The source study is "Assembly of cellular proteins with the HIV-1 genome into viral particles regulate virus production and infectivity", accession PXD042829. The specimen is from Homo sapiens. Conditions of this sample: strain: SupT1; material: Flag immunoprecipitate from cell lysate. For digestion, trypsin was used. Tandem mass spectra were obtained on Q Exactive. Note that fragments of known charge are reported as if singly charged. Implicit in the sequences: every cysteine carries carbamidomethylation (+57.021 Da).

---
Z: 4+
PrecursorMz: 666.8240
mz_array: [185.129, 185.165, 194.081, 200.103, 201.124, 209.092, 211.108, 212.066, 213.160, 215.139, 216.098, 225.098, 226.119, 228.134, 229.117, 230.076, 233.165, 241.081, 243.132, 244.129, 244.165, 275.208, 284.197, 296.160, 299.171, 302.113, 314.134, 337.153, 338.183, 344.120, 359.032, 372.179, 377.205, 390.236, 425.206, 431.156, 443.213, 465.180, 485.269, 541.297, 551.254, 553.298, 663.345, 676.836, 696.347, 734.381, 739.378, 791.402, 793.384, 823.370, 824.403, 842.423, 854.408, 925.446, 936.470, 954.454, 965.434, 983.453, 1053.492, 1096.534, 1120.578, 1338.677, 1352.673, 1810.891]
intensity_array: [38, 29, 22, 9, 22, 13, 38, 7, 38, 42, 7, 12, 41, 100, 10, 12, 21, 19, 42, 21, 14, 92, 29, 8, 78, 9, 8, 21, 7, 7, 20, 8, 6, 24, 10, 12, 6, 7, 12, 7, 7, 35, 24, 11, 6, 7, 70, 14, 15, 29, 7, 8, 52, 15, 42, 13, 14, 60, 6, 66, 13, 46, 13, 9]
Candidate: VQALEEANNDLENKIQ[Deamidated]DWYDKK
Confidence in the match: probable
Mods: deamidation on Q16
Molecular formula: C116H178N30O42
Mass error: -1.7 ppm
Share of listed intensity explained: 63%
Bond coverage: 11 of 21
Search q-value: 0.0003
Protein match: Keratin, type I cytoskeletal 9 (KRT9, P35527)
Protein's organism: Homo sapiens
Neutral mass: 2663.267 Da
Stretches of unproven order: V1-Q2, L4-E5, E6-E12, N13-K14
Interpreted peaks:
int. AL 185.129
int. QA 200.103
int. DL-CO 201.124
b2-NH3 211.108
int. LE-CO 215.139
b2 228.134
int. DL 229.117
int. ND 230.076
int. LE 243.132
int. DK 244.129
y2 275.208
b3 299.171
int. DW 302.113
int. NND 344.120
int. LEE 372.179
y3 390.236
int. Q[Deamidated]DW 431.156
int. ALEE 443.213
int. DWY 465.180
b5 541.297
y4 553.298
y5 739.378
y6 854.408
b17-H2O(2+) 954.454
y7-H2O 965.434
y7 983.453
y17-H2O(2+) 1053.492
y8 1096.534
y10 1338.677
b16 1810.891